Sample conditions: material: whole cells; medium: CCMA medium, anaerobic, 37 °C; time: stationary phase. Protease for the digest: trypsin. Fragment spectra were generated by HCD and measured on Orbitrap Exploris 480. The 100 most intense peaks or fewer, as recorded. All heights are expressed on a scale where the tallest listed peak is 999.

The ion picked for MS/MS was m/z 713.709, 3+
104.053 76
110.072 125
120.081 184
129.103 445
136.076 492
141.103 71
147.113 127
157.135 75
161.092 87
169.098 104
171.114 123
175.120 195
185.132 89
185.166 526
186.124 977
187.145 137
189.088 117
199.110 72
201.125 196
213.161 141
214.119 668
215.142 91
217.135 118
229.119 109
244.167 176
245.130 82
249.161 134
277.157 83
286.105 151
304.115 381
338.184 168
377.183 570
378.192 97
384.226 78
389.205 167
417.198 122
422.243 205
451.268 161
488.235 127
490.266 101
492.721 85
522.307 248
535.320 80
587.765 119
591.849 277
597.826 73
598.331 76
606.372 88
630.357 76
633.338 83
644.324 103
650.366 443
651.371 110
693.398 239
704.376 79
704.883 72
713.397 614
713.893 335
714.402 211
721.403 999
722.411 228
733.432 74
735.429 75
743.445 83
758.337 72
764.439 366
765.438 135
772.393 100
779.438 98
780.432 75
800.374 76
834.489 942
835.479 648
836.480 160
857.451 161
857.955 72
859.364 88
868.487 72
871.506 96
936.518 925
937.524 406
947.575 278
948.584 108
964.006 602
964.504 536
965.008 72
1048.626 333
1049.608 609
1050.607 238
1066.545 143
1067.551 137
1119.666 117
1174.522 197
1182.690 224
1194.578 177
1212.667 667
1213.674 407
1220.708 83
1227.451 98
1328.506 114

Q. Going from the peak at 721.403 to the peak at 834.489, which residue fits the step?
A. The gap amounts to 113.086; the matching residue is leucine or isoleucine (L/I) at residue mass 113.084.

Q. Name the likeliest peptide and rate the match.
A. TSDIAGDGTTTATILAQAIYR, probability 99%

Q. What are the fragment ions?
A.
* 721.403 = y6
* 834.489 = y7
* 136.076 = immonium Y
* 650.366 = y5
* 304.115 = b3
* 1048.626 = y9
* 947.575 = y8
* 522.307 = y4
* 722.411 = y6 iso1
* 1174.522 = b13-H2O
* 175.120 = y1
* 338.184 = y2
* 389.205 = a4
* 451.268 = y3
* 286.105 = b3-H2O
* 488.235 = b5
* 417.198 = b4
* 1119.666 = y10
* 189.088 = b2
* 651.371 = y5 iso1
* 948.584 = y8 iso1
* 161.092 = a2
* 1220.708 = y11
* 633.338 = y5-NH3
* 704.376 = y6-NH3
* 384.226 = int(LAQA)
Likely also present: PFPTLQIGDLVAR (2+), giving b2 245.130, y6 630.357, y7 743.445, y8 871.506, y11 1182.690